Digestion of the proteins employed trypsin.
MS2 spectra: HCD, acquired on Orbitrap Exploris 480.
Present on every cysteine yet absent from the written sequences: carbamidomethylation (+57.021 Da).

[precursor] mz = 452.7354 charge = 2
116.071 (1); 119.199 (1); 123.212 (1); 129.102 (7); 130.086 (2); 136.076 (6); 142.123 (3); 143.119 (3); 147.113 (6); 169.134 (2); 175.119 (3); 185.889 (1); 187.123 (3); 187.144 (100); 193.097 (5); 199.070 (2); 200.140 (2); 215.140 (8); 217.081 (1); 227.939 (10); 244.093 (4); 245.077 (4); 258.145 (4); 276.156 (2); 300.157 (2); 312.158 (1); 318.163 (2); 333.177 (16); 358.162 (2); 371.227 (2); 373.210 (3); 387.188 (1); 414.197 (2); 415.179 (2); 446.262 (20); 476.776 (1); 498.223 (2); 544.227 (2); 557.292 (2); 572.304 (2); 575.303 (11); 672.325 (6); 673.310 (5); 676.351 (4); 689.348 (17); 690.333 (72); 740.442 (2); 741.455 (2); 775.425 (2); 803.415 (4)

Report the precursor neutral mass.
The value is 903.456 Da, the product of (m/z − 1.00728) and 2.

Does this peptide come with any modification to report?
Affirmative: deamidation on N3.

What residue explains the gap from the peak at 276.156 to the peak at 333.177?
The residue mass of glycine (G) is 57.021, which matches the gap of 57.021.

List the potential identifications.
{"TIN(deam)ELGEK": 0.99}

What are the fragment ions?
147.11 -> y1 | 276.16 -> y2 | 333.18 -> y3 | 446.26 -> y4 | 575.30 -> y5 | 690.33 -> y6 | 803.42 -> y7 | 215.14 -> b2 | 129.10 -> y1-H2O | 130.09 -> y1-NH3 | 258.15 -> y2-H2O | 557.29 -> y5-H2O | 672.33 -> y6-H2O | 673.31 -> y6-NH3 | 312.16 -> b3-H2O | 187.14 -> a2 | 217.08 -> internal-N(deam)E-CO | 245.08 -> internal-N(deam)E | 300.16 -> internal-ELG | 358.16 -> internal-IN(deam)E

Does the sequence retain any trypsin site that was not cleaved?
None.

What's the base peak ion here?
Assignment for m/z 187.144: a2, i.e. the first 2 residues (TI), charge 1+, minus CO.